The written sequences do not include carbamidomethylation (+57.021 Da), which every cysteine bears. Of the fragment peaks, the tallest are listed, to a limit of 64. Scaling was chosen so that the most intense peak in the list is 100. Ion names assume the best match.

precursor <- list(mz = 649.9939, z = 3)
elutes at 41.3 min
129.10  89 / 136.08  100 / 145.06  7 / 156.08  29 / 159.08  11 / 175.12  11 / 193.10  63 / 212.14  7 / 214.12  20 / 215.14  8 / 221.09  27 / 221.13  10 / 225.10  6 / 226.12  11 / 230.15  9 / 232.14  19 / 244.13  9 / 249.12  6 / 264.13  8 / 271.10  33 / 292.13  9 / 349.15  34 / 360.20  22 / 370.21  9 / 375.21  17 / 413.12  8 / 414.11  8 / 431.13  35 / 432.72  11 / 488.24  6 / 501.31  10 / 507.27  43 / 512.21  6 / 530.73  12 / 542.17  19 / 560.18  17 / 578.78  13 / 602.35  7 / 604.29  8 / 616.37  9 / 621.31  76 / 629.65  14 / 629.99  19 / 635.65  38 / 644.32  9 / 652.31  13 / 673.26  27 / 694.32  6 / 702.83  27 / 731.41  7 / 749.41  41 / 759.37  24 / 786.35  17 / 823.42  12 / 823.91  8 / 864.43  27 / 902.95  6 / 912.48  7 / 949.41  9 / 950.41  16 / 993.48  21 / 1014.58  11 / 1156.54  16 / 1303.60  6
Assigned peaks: 175.12 -> y1, 232.14 -> y2, 360.20 -> y3, 507.27 -> y4, 621.31 -> y5, 749.41 -> y6, 375.21 -> y6^2, 864.43 -> y7, 432.72 -> y7^2, 993.48 -> y8, 1156.54 -> y9, 578.78 -> y9^2, 1303.60 -> y10, 652.31 -> y10^2, 702.83 -> y11^2, 759.37 -> y12^2, 823.42 -> y13^2, 145.06 -> b1, 604.29 -> y5-17, 488.24 -> y8-18^2, 694.32 -> y11-17^2, 644.32 -> precursor-17^3, 159.08 -> int GT, 212.14 -> int TK-18, 215.14 -> int IT, 221.13 -> int TF-28, 230.15 -> int TK, 244.13 -> int DK, 249.12 -> int TF, 136.08 -> Y immonium
Top candidate: (+43.01)-TGTKITFYEDKNFQGR
Chance of being right: 50%
Also possible: TGTK(+43.01)ITFYEDKNFQGR, 35%
Protein: Gamma-crystallin S (CRYGS, P22914) | Protein positions: 4-19 | Species: Homo sapiens | Precursor neutral mass: 1946.960 Da

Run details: Sample: Homo sapiens. Sample conditions: material: lens fiber cells; extract: urea-insoluble fraction; lens region: outer nucleus. The proteins had been digested by trypsin. Measured on Q Exactive (HCD).